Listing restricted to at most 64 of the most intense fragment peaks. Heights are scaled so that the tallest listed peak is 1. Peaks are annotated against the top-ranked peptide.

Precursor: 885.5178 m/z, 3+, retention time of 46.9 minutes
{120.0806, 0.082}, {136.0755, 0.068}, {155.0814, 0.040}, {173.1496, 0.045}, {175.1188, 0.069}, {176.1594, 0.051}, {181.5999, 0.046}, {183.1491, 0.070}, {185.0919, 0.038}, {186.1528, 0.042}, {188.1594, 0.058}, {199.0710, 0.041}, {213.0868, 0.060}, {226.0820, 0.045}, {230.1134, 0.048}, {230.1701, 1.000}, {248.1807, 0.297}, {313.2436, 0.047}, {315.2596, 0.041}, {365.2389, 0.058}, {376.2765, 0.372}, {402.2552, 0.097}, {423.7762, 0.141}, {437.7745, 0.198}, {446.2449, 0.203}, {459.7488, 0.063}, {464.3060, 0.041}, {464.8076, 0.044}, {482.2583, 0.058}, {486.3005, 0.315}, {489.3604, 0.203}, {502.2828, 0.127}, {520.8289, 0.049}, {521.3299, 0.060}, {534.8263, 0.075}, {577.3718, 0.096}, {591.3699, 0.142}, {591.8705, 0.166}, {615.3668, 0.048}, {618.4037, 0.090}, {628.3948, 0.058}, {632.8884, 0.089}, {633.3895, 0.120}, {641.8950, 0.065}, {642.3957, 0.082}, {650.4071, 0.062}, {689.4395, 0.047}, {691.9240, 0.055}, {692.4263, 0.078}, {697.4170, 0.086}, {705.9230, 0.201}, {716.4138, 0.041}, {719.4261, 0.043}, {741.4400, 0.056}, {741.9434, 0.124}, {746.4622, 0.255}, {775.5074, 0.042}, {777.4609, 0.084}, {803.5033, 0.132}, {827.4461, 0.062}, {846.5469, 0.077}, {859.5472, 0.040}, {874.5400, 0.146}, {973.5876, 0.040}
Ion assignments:
376.2765 → y1
489.3604 → y2
618.4037 → y3
689.4395 → y4
746.4622 → y5
859.5472 → y6
973.5876 → y7
446.2449 → b2
803.5033 → b3
402.2552 → b3++
874.5400 → b4
437.7745 → b4++
486.3005 → b5++
534.8263 → b6++
591.3699 → b7++
641.8950 → b8++
705.9230 → b9++
741.4400 → b10++
632.8884 → b8-H2O++
775.5074 → a3
846.5469 → a4
230.1134 → internal TQ
230.1701 → intact tag
591.8705 → b7++ iso1
633.3895 → b8-H2O++ iso1
642.3957 → b8++ iso1
Possible identities:
- [+229.1629]-TDK[+229.1629]APPLTQAAENIGAELK[+229.1629] | very strong
Mods: a TMT 6/10/11-plex tag on the N-terminus, a TMT 6/10/11-plex tag on K3 and a TMT 6/10/11-plex tag on K19
Elemental formula: C109[13C]12H203N26[15N]3O36
Theoretical neutral mass: 2653.5259 Da
Precursor error: +2.1 ppm
Intensity explained: 62%
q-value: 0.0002
Source protein: Proton-coupled zinc antiporter SLC30A9, mitochondrial (Slc30a9, A0A8I5ZUD8)
Residues: 81-99
Taxon: Rattus norvegicus
Measured neutral mass: 2653.532 Da

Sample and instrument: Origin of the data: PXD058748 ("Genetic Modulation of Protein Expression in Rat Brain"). The sample was taken from Rattus norvegicus. Sample conditions: material: whole brain. Digestion enzyme: trypsin. Fragmentation: HCD; instrument: Orbitrap Fusion.